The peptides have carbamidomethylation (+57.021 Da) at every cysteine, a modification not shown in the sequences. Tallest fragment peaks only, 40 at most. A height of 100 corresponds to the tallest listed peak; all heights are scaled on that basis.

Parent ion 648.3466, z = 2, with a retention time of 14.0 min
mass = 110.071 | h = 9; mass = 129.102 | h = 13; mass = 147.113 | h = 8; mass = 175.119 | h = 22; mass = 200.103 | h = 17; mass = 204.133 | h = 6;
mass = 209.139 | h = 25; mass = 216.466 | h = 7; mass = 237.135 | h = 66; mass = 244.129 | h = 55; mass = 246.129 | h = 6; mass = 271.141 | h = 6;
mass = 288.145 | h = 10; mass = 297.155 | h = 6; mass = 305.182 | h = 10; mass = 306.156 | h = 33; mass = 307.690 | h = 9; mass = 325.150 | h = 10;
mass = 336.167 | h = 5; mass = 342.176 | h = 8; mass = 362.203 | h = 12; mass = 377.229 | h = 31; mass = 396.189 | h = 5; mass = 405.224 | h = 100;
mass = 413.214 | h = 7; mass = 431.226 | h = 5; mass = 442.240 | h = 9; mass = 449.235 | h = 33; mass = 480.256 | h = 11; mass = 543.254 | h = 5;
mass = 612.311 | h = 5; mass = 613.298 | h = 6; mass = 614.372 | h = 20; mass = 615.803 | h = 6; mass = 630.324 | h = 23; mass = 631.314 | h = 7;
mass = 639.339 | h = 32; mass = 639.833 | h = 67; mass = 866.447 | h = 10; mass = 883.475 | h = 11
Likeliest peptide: QAAAAPGDSPVRR (prob. 99%)
Elemental formula: C53H90N20O18
Calculated monoisotopic mass: 1294.6742 Da
Precursor mass error: +3.4 ppm
Cleavages seen: 6 of 12
Measured neutral mass: 1294.679 Da
Peak labels: 175.12 y1, 200.10 b2, 271.14 b3, 297.16 int. AAPG, 325.15 b4-NH3, 342.18 b4, 396.19 b5-NH3, 413.21 b5, 442.24 y8²⁺, 614.37 y5, 639.34 precursor-H2O²⁺, 639.83 precursor-NH3²⁺, 866.45 y8-NH3, 883.48 y8

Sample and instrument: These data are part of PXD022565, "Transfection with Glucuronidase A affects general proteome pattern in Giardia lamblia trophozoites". Species: Giardia duodenalis assemblage B. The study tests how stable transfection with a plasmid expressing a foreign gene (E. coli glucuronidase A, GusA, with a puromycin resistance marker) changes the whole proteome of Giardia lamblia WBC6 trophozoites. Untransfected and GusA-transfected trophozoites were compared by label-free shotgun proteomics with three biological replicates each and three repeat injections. Sample details: strain: WBC6; material: trophozoites; genotype: wild type (untransfected); medium: modified TYI-S-33. Proteolysis: trypsin. Instrument = Q Exactive HF; fragmentation = HCD.